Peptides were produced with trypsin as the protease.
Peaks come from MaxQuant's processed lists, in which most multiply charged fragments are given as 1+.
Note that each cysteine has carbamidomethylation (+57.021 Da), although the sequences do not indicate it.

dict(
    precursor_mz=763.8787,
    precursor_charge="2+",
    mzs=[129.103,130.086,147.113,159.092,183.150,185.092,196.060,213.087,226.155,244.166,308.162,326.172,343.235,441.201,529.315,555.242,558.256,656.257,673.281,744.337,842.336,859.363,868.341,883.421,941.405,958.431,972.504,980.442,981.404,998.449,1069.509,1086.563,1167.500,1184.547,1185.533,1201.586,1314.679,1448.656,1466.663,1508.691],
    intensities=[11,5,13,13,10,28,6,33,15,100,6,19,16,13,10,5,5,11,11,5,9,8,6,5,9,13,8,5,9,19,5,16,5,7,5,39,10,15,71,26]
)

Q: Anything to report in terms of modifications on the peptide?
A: The answer is no.

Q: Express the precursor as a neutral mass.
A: First m/z − 1.00728, then × 2: 1525.743 Da.

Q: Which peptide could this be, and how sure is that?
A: DPIDNSENLWVPK, probability 0.99

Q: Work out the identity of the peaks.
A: 129.103 -> y1-H2O, 130.086 -> y1-NH3, 147.113 -> y1, 159.092 -> imm. W, 185.092 -> a2, 213.087 -> b2, 226.155 -> y2-H2O, 244.166 -> y2, 308.162 -> b3-H2O, 326.172 -> b3, 343.235 -> y3, 441.201 -> b4, 529.315 -> y4, 555.242 -> b5, 868.341 -> b8-NH3, 980.442 -> b9-H2O, 998.449 -> b9, 1086.563 -> y9, 1167.500 -> b10-NH3, 1201.586 -> y10, 1314.679 -> y11

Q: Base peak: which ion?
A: The peak at m/z 244.166 comes from y2, that is, the last 2 residues (PK), charge 1+.

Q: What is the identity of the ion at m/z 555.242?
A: m/z 555.242 = b5; the first 5 residues (DPIDN), charge 1+.

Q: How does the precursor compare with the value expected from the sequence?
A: The calculated m/z comes out at 763.8779, for an error of +1.0 ppm.

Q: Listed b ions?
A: b2, b3, b4, b5 and b9.